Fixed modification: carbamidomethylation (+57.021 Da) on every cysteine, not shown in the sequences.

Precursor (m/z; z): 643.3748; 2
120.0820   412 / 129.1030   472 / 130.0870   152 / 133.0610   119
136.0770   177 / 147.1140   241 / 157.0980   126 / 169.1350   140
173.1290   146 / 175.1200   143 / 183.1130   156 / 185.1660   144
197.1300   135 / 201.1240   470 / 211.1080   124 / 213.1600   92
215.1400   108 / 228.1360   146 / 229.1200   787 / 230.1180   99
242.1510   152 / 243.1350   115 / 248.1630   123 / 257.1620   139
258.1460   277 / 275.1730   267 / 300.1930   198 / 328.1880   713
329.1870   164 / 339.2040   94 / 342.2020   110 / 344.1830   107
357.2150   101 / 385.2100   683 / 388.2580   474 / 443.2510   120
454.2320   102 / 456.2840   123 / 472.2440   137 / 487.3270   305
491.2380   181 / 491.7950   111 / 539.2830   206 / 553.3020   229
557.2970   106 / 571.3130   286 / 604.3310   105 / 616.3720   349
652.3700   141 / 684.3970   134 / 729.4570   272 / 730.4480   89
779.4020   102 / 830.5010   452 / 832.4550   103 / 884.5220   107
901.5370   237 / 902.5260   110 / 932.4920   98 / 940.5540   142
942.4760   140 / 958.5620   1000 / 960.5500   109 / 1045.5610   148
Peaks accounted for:
129.10	y1-H2O
130.09	y1-NH3
147.11	y1
157.10	int. VG
185.17	int. IV-CO
197.13	int. TL-H2O
201.12	a2
211.11	b2-H2O
213.16	int. IV
215.14	int. TL
228.14	int. VGA
229.12	b2
242.15	int. IQ
243.14	int. LE
257.16	y2-H2O
258.15	y2-NH3
275.17	y2
300.19	a3
328.19	b3
329.19	int. VGAT
342.20	int. LEV
344.18	int. TLE
357.22	a4
385.21	b4
388.26	y3
443.25	int. TLEV
487.33	y4
539.28	b6-H2O
557.30	b6
616.37	y5
652.37	b7-H2O
729.46	y6
830.50	y7
884.52	y8-NH3
901.54	y8
940.55	y9-H2O
958.56	y9
Proposed peptide: (fo)-SIVGATLEVIQK (0.85)
Formula: C57H100N14O19
Mass error: +4.8 ppm
Share of listed intensity explained: 72%
Bonds covered: 10 of 11
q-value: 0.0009
Precursor neutral mass: 1284.735 Da
Order not fixed by the main ion series: S1-I2

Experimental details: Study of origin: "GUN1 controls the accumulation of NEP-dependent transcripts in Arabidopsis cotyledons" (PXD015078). The specimen is from Arabidopsis thaliana. Conditions of this sample: strain: Col-0; genotype: wild type; material: seedlings (cotyledons); treatment: lincomycin; time: 6 days after sowing; extract: soluble protein fraction. The protease used was trypsin. Mass spectrometer: Q Exactive.